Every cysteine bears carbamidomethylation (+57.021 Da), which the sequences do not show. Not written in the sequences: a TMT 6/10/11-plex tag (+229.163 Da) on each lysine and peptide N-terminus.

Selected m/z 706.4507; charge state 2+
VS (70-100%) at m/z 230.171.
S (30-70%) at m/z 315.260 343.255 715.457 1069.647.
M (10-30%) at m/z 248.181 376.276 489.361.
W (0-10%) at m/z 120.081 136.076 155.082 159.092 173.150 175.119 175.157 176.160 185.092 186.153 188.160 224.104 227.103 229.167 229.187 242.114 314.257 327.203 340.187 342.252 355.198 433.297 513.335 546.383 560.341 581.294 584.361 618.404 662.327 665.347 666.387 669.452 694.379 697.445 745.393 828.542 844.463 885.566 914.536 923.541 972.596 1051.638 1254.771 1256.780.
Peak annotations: 185.092: int. PS | 224.104: int. PSG-H2O | 227.103: int. PE | 230.171: cleaved tag | 242.114: int. PSG | 315.260: a1 | 340.187: int. LPE | 343.255: b1 | 355.198: int. PSGL | 376.276: y1 | 489.361: y2 | 581.294: int. PSGLPE | 584.361: b4 | 618.404: y3 | 669.452: a5 | 697.445: b5 | 715.457: y4 | 828.542: y5 | 885.566: y6 | 923.541: b7 | 972.596: y7 | 1051.638: y8-H2O | 1069.647: y8
Peptide: IPSGLPELK (99%)
Modifications: only the fixed ones | Formula: C60[13C]8H116N12[15N]2O17 | Theoretical neutral mass: 1410.8852 Da | Precursor error: +1.2 ppm | Taxon: Homo sapiens | Measured neutral mass: 1410.887 Da

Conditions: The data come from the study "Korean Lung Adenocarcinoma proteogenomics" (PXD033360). Taxon: Homo sapiens. The sample: material: lung tissue; clinical group: never-smoker lung adenocarcinoma without EGFR or ALK alteration; extract: tryptic peptides, high-pH reversed-phase fraction, global proteome; fraction: 17. Enzyme used for proteolysis: trypsin. For these measurements the instrument was Q Exactive and fragmentation was done by HCD.